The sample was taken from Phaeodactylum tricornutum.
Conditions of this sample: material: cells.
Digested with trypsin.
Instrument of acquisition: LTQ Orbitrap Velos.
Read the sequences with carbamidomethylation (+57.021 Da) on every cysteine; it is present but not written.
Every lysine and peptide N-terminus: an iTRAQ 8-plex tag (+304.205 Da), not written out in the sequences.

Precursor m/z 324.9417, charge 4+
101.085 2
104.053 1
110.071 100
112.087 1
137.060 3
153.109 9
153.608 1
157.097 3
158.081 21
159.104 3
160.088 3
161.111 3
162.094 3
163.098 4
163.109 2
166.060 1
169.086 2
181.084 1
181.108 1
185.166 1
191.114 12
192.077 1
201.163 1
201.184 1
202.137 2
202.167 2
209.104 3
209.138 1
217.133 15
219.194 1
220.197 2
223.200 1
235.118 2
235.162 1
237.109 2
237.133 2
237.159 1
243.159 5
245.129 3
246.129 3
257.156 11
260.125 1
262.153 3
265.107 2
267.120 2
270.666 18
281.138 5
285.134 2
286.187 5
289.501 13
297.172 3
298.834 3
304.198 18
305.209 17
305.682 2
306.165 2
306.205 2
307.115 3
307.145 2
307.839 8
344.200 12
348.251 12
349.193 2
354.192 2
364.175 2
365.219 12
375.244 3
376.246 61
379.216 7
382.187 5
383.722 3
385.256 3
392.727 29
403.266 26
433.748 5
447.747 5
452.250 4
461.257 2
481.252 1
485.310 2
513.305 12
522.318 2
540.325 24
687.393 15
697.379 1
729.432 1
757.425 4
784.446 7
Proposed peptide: unassigned